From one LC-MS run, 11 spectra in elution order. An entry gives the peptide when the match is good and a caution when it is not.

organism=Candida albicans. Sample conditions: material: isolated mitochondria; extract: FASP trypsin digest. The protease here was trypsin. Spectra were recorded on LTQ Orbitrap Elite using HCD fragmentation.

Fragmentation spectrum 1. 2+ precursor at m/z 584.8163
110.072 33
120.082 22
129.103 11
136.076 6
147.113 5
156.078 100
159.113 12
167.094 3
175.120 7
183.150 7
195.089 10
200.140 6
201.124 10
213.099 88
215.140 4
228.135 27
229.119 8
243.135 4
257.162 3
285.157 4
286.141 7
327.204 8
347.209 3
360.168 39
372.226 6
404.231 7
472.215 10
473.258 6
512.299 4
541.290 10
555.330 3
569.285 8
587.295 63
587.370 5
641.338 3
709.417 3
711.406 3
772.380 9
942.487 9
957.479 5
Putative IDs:
1. IENTPELPQK (0.40)
2. something unlisted (0.60)
Assigned peaks:
- 129.103: y1-H2O
- 147.113: y1
- 215.140: a2
- 243.135: b2
- 257.162: y2-H2O
- 372.226: y3
- 711.406: y6

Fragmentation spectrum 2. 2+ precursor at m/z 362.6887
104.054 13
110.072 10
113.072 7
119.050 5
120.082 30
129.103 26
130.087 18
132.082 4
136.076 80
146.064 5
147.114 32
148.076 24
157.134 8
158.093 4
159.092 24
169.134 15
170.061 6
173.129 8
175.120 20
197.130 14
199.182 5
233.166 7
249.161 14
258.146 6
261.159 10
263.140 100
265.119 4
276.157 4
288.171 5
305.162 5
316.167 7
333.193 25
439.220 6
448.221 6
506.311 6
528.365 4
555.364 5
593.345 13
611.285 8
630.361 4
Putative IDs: no peptide assigned

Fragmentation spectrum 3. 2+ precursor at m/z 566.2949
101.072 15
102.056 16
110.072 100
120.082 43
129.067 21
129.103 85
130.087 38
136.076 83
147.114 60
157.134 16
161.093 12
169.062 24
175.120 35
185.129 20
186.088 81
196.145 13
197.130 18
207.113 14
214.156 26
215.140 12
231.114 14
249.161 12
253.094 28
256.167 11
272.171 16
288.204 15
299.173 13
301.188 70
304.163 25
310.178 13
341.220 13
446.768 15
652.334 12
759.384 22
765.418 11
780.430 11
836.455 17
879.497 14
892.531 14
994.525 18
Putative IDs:
1. HDVSIYEIR (0.85)
2. something unlisted (0.15)
Assigned peaks:
- 102.056: immonium E
- 110.072: immonium H
- 136.076: immonium Y
- 175.120: y1
- 253.094: b2
- 288.204: y2
- 780.430: y6
- 879.497: y7
- 994.525: y8

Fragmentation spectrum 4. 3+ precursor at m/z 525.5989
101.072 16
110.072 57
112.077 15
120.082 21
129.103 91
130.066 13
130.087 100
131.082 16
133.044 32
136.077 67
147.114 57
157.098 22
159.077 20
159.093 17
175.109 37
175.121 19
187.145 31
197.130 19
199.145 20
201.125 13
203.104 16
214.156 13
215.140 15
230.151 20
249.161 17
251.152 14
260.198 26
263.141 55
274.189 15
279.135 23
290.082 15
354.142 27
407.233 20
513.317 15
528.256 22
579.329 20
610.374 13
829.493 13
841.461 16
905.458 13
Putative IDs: unknown

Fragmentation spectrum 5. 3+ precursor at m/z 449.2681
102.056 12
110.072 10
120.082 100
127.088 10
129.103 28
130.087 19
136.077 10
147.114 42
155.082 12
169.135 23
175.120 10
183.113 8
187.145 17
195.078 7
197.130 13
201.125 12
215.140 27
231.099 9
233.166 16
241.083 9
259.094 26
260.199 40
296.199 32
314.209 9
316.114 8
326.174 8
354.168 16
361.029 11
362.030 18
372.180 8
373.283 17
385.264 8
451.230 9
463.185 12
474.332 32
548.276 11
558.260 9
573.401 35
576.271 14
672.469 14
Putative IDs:
1. EEIFGPVVTLIK selected as M+1 (0.90)
Assigned peaks:
- 102.056: a1
- 120.082: immonium F
- 127.088: internal GP-CO
- 129.103: y1-H2O
- 130.087: y1-NH3
- 147.114: y1
- 155.082: internal GP
- 169.135: internal PV-CO
- 183.113: internal VT-H2O
- 187.145: y3(2+)
- 197.130: internal PV
- 201.125: internal VT
- 215.140: internal TL
- 231.099: a2
- 241.083: b2-H2O
- 259.094: b2
- 260.199: y2
- 296.199: internal PVV
- 314.209: internal VTL
- 354.168: b3-H2O
- 372.180: b3
- 373.283: y3
- 385.264: y7(2+)
- 474.332: y4
- 548.276: a5
- 558.260: b5-H2O
- 573.401: y5
- 576.271: b5
- 672.469: y6

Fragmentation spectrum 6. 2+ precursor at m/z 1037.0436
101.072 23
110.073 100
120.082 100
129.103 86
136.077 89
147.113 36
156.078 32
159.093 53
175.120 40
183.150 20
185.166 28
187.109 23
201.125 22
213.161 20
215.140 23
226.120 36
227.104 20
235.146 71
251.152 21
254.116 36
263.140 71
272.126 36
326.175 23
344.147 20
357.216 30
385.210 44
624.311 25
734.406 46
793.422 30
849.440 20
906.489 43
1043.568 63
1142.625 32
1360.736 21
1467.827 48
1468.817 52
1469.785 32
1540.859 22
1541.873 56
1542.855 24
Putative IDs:
1. YVIDDPEVVHLTQEFLR (0.95)
Assigned peaks:
- 101.072: immonium Q
- 110.073: immonium H
- 120.082: immonium F
- 136.077: immonium Y
- 175.120: y1
- 185.166: internal VI-CO
- 213.161: internal VI
- 215.140: internal LT
- 227.104: internal PE
- 235.146: a2
- 251.152: internal HL
- 263.140: b2
- 326.175: internal PEV
- 344.147: internal IDD
- 734.406: y12(2+)
- 793.422: y6
- 849.440: y14(2+)
- 1043.568: y8
- 1142.625: y9

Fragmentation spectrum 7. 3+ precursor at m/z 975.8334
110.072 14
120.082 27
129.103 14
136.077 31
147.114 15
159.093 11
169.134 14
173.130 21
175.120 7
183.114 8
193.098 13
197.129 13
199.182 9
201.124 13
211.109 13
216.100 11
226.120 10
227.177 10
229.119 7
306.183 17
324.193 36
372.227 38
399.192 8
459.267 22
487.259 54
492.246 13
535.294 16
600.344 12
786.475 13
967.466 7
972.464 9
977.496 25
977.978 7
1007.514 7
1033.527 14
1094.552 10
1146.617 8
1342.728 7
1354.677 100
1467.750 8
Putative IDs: unassigned

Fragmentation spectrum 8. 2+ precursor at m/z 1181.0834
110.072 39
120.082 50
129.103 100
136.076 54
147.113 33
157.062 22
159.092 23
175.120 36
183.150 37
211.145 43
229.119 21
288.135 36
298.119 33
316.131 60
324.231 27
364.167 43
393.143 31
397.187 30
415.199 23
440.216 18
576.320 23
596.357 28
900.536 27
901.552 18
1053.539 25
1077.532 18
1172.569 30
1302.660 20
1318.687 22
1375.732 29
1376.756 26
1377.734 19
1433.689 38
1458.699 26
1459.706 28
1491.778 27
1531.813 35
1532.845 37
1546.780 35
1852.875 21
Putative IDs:
1. EEKADEIIDQLMNQESSILR (0.85)
2. something unlisted (0.15)
Assigned peaks:
- 175.120: y1
- 440.216: b4-H2O
- 1077.532: y9
- 1172.569: p-NH3(2+)
- 1318.687: y11
- 1433.689: y12
- 1546.780: y13

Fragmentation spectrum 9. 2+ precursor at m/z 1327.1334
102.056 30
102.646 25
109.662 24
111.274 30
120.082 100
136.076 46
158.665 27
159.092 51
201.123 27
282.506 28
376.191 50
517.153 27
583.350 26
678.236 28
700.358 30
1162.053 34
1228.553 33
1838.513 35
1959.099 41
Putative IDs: unknown

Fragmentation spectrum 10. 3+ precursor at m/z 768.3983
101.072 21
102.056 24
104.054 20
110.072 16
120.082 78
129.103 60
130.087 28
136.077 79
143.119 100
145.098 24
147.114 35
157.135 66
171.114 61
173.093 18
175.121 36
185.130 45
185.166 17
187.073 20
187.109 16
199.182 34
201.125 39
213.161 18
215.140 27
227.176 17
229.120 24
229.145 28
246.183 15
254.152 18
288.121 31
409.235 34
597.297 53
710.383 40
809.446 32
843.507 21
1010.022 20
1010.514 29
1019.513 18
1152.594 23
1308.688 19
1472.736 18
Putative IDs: none found

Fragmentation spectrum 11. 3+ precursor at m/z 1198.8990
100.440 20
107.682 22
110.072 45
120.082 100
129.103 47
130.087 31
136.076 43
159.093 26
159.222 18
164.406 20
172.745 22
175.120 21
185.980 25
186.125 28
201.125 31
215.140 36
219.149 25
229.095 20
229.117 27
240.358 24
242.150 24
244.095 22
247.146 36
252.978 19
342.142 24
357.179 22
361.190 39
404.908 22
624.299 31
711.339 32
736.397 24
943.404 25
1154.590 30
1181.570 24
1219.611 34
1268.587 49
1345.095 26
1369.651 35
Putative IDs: unknown